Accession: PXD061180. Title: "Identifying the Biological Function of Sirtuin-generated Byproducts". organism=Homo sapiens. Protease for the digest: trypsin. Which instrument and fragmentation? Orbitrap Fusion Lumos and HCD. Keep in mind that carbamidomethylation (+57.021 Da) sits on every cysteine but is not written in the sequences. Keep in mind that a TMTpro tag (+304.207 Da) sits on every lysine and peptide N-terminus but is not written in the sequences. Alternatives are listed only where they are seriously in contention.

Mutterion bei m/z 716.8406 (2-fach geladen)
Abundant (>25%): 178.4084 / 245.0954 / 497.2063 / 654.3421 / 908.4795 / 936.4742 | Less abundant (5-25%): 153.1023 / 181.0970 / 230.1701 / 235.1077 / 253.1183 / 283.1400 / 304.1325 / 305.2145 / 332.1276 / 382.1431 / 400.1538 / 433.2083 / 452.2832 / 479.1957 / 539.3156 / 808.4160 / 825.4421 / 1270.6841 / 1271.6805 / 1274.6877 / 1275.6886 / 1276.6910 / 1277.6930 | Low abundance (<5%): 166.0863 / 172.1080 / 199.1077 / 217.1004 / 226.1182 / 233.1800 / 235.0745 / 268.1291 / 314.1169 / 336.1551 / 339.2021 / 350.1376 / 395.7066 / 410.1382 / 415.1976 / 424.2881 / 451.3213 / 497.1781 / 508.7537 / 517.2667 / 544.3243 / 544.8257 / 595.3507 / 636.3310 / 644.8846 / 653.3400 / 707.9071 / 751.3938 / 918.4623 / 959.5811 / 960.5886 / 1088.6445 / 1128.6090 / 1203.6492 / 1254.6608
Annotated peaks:
654.3421: b3
245.0954: int PM[+15.9949]
936.4742: b6
497.2063: y4
908.4795: a6
808.4160: b5
433.2083: y4-CH4SO
332.1276: int PM[+15.9949]S
452.2832: b1
539.3156: b2
479.1957: y4-H2O
400.1538: y3
283.1400: int PGQ
305.2145: tag ion
235.1077: y2-H2O
382.1431: y3-H2O
253.1183: y2
424.2881: a1
235.0745: int M[+15.9949]S
217.1004: int PM[+15.9949]-CO
314.1169: int PM[+15.9949]S-H2O
751.3938: b4
636.3310: b3-H2O
166.0863: y1
918.4623: b6-H2O
226.1182: int QP
336.1551: y3-CH4SO
Suggested sequence: FSDPGQPM[+15.9949]SF, 99%
PTMs: oxidation on M8 | Molecular formula: C58[13C]7H94N12[15N]2O20S | Precursor error: +0.1 ppm | Cleavages seen: 9 of 9 | Measured neutral mass: 1431.667 Da | Cleavage: one end was not made by the enzyme | Order taken from the database: none